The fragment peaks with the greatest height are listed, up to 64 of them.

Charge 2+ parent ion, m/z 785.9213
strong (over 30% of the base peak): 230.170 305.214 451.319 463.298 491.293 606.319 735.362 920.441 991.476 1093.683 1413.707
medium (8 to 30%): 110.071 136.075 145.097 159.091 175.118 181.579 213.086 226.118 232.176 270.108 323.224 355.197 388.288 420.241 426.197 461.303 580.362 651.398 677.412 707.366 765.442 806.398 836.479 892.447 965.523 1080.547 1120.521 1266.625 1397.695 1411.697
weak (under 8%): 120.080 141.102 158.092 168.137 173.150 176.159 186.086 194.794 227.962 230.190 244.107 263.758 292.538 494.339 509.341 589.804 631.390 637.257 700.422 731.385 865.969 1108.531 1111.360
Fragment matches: y1 (451.32), y2 (580.36), y3 (651.40), y4 (765.44), y5 (836.48), y6 (965.52), y7 (1080.55), b1 (491.29), b2 (606.32), b3 (735.36), b4 (806.40), b5 (920.44), b6 (991.48), b7 (1120.52), a1 (463.30), a3 (707.37), a5 (892.45), internal-AN-CO (158.09), internal-AN (186.09), immonium W (159.09), whole tag (305.21)
Match: (tmtpro)-WDEANAEK(tmtpro)
Confidence: high, 99%
Molecular formula: C57[13C]14H109N13[15N]4O22 | Theoretical neutral mass: 1569.8284 Da | Explained intensity: 50% | Bond coverage: 7 of 7 | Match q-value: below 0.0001 | Source protein: Oxysterol-binding protein 1 (Osbp, Q3B7Z2) | Taxon: Mus musculus | Observed mass: 1569.828 Da | Order not fixed by the main ion series: none

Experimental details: The sample analysed here came from Mus musculus. Experimental condition: material: chondrocytes; extract: total protein (unenriched); fraction: 09. Protease: trypsin. For these measurements the instrument was Orbitrap Fusion Lumos.